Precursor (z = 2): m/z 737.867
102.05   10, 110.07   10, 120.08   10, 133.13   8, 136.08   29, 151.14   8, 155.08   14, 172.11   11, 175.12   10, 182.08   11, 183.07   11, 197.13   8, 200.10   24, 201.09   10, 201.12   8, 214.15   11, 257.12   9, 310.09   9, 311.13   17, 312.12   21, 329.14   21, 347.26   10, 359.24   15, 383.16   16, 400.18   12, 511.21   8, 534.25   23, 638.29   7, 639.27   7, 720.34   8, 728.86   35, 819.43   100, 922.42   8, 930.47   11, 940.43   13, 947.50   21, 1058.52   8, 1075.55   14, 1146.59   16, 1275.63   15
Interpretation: QAEAQQPTFDALR (prob. 0.99)
Modifications: none | Monoisotopic mass: 1473.7212 Da | Matched intensity: 71% | Taxon: Homo sapiens | Residues the ladder does not order: Q1-A2, P7-D10, A11-L12
Assignments: y(7) = 819.43, p-H2O²⁺ = 728.86, b(2) = 200.10, y(8) = 947.50, b(3)-NH3 = 312.12, b(3) = 329.14, b(3)-H2O = 311.13, b(4)-NH3 = 383.16, y(10) = 1146.59, y(11) = 1275.63, y(3) = 359.24, y(9) = 1075.55, b(4) = 400.18, y(8)-NH3 = 930.47, b(2)-NH3 = 183.07, a(2) = 172.11, int AE = 201.09, y(1) = 175.12, immonium F = 120.08, immonium E = 102.05, int QQ = 257.12, b(5)-NH3 = 511.21, y(9)-NH3 = 1058.52, b(6)-NH3 = 639.27, b(6)-H2O = 638.29

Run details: The sample was prepared from Homo sapiens. Conditions of this sample: strain: HCA2-hTert; material: primary fibroblasts; genotype: ATG5 knockout; treatment: heavy SILAC labeling (13C6 Arg, 13C6 Lys); time: 4 days of labeling; medium: SILAC MEM with 15% dialyzed FBS; setting: confluent quiescent culture; fraction: 3. MS2 fragmentation method: HCD.